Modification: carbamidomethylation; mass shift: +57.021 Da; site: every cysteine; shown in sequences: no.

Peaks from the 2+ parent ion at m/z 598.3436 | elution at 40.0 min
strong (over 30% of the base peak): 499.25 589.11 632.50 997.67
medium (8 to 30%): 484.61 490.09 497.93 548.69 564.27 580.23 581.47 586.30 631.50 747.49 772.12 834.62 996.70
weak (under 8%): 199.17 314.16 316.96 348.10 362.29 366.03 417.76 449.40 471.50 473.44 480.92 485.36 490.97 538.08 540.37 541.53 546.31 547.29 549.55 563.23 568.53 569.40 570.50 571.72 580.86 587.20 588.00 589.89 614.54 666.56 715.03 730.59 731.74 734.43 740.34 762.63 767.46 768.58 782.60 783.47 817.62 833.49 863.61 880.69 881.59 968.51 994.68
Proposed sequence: VVYSDPTLK[Label:13C(6)15N(2)]R[Label:13C(6)15N(4)]
Estimated probability: 0.99
Lower-ranked matches: none close
PTMs: a heavy SILAC label on K9 and a heavy SILAC label on R10 | Elemental formula: C41[13C]12H88N8[15N]6O16 | Theoretical neutral mass: 1194.6727 Da | Precursor error: -0.1 ppm | Protein match: Aminopeptidase PepS (pepS, A0A0H3K9D2) | Protein's organism: Staphylococcus aureus
Annotated peaks:
632.50	y5
747.49	y6
834.62	y7
997.67	y8
499.25	y8 2+
548.69	y9 2+
199.17	b2
362.29	b3
449.40	b4
564.27	b5
762.63	b7
614.54	y5-H2O
546.31	b5-H2O
994.68	b9-NH3
589.11	p-H2O 2+
547.29	b5-H2O iso1

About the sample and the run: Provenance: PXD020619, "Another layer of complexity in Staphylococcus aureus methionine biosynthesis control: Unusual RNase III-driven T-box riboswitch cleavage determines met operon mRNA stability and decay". Source species: Staphylococcus aureus subsp. aureus str. Newman. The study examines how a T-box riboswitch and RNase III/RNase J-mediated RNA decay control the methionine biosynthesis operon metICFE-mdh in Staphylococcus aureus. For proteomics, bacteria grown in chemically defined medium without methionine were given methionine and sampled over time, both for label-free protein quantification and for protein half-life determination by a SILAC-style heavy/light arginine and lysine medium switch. Proteins were digested with trypsin. Peptide fragmentation: CID. Fragments were measured at unit resolution, so match them within 0.5 m/z.